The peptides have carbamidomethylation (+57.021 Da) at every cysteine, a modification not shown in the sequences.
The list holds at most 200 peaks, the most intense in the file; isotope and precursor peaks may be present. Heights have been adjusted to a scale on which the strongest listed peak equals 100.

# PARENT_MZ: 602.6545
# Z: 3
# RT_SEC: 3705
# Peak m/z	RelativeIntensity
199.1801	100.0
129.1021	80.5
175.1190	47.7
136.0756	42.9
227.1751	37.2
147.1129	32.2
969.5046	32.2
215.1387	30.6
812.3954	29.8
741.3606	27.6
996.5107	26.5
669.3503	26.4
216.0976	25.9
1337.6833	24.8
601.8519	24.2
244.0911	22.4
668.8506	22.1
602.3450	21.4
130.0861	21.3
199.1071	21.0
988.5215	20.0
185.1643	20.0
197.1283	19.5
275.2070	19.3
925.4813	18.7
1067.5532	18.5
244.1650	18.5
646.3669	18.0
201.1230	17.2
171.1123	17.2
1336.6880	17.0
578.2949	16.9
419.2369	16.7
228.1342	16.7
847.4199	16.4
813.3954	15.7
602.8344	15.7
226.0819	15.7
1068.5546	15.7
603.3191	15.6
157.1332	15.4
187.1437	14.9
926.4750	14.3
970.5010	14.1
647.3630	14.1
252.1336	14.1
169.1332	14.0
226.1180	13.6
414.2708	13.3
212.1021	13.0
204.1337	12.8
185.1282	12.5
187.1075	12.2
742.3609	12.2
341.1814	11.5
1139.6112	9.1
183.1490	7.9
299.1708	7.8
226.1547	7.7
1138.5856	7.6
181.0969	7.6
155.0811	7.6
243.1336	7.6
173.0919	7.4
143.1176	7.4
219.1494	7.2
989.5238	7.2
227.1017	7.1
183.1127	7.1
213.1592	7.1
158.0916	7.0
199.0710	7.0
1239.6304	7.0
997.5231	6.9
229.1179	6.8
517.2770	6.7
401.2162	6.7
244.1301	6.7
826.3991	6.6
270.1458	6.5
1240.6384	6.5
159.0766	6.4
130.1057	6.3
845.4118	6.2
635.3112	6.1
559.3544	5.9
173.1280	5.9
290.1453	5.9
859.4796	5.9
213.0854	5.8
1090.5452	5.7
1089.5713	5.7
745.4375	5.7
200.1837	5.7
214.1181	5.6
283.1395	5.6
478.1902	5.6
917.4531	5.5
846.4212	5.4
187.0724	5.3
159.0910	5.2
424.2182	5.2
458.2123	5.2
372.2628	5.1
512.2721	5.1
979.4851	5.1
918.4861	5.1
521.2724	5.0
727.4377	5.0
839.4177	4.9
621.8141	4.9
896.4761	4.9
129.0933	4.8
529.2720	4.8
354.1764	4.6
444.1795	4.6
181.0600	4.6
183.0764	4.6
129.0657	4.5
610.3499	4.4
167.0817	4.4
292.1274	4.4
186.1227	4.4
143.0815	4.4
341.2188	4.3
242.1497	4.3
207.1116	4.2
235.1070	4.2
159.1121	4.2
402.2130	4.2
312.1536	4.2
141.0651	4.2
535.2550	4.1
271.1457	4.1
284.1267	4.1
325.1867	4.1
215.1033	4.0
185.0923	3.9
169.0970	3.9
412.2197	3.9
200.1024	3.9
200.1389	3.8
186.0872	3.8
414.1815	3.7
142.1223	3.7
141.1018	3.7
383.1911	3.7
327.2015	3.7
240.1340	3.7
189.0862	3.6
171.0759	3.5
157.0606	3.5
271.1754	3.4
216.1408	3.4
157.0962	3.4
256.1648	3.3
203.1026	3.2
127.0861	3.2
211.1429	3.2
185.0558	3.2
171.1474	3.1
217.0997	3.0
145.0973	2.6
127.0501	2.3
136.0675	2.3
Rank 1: IINEPTAAALAYGMDKK
Certainty: very high
Modifications: none
Chemical formula: C80H132N20O25S
Precursor neutral mass: 1804.942 Da
Order not shown by the fragments: M14-D15
Identified fragments:
y(1)+	147.1129
y(2)+	275.2070
y(4)+	521.2724
y(5)+	578.2949
y(6)+	741.3606
y(7)+	812.3954
y(8)+	925.4813
y(9)+	996.5107
y(10)+	1067.5532
y(11)+	1138.5856
y(12)+	1239.6304
y(13)+	1336.6880
y(13)++	668.8506
b(2)+	227.1751
b(3)+	341.2188
y(1)-H2O+	129.1021
y(1)-NH3+	130.0861
y(3)-NH3++	187.1075
y(4)-H2O++	252.1336
y(9)-NH3+	979.4851
a(2)+	199.1801
internal-AAA	214.1181
internal-TAA-H2O	226.1180
internal-TAA	244.1301
internal-AAL	256.1648
internal-PTA	270.1458
internal-AYG	292.1274
internal-AAAL	327.2015
internal-PTAA	341.1814
internal-PTAAA	412.2197
immonium Y	136.0756
y(1)-H2O+ isotope	130.1057
a(2)+ isotope	200.1837
y(13)++ isotope	669.3503
y(6)+ isotope	742.3609
y(7)+ isotope	813.3954
y(10)+ isotope	1068.5546
y(12)+ isotope	1240.6384
y(13)+ isotope	1337.6833

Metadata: Protease used: trypsin. The measurements were made on Q Exactive.